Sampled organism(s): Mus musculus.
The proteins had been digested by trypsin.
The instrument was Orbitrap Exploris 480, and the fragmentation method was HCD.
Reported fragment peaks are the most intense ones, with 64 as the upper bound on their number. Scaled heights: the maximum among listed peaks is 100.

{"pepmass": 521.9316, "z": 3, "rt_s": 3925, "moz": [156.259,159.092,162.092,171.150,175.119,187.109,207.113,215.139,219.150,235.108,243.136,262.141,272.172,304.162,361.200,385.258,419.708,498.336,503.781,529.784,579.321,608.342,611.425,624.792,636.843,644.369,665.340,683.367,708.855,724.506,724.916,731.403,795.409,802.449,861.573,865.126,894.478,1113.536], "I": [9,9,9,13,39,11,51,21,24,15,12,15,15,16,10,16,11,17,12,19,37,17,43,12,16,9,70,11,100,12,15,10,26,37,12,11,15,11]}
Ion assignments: {"175.119": "y1 +R", "304.162": "y2 +E", "529.784": "y9++", "579.321": "y10++ +V", "665.340": "y12++ +GD", "708.855": "y13++ +S", "235.108": "b2 +FS", "207.113": "a2"}
Candidate sequences:
* FSGDVVLAARDEER (near certain, 99%)
Modified residues: none; Molecular formula: C66H106N20O24; Calculated monoisotopic mass: 1562.7689 Da; Error: +2.6 ppm; Intensity explained: 43%; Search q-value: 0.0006; From protein: Carbonyl reductase [NADPH] 1 (Cbr1, P48758); Protein positions: 29-42; Observed mass: 1562.773 Da; Stretches of unproven order: G3-D4, V6-E12
Probably co-isolated: ISKEQDHIIIIPR [z=3] - y2 272.172, y3 385.258, y5 611.425, y6 724.506, y7 861.573